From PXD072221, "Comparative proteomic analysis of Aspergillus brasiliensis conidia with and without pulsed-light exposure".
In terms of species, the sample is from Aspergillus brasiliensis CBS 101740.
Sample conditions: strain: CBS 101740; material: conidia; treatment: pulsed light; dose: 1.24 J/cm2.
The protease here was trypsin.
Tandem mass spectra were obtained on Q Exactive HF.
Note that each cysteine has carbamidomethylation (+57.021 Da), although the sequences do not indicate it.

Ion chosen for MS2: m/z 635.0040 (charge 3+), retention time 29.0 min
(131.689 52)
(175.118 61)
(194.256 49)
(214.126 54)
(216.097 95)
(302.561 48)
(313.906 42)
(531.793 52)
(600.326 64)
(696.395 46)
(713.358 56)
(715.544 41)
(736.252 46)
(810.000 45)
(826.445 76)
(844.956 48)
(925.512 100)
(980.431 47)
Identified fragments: {"y1 +R": 175.118, "y6": 713.358, "y7 +L": 826.445, "y8 +V": 925.512, "y9 2+ +H": 531.793, "y10 2+ +H": 600.326, "b2 +SQ": 216.097}
What it could be:
#1 SQVELFHHVLHSNTVR, strong, 90%
Calculated monoisotopic mass: 1901.9860 Da | Backbone bonds with an ion: 7 of 15